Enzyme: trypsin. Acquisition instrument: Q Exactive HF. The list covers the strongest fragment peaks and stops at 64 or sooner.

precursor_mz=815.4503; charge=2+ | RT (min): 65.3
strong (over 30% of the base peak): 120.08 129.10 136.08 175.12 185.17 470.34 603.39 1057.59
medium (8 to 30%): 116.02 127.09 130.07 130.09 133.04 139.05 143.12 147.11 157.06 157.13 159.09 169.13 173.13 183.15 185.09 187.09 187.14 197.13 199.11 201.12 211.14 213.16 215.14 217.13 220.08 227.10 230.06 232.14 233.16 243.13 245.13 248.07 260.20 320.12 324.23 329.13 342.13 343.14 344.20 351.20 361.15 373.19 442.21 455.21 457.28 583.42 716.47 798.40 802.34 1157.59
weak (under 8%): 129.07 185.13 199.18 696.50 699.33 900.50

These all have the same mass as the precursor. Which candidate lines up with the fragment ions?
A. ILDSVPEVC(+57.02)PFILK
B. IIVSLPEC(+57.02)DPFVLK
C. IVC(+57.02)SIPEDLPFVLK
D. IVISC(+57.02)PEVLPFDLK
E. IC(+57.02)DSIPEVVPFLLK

C, IVC(+57.02)SIPEDLPFVLK. b and y ions matched in the spectrum: 2 for A, 3 for B, 7 for C, 4 for D and 3 for E.

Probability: 99%
Identified fragments: y(1) +K 147.11, y(2) +L 260.20, y(5) +PFV 603.39, y(6) +L 716.47, y(9) +PED 1057.59, b(2) +IV 213.16, b(3) +C(+57.02) 373.19, y(1)-H2O 129.10, y(1)-NH3 130.09, b(4)-H2O 442.21, a(2) 185.17, PED internal 342.13, C(+57.02)SI-H2O internal 343.14, PFV internal 344.20, C(+57.02)SI internal 361.15, IPED internal 455.21, LPFV internal 457.28, PEDLPF internal 699.33, F immonium 120.08, C(cam) immonium 133.04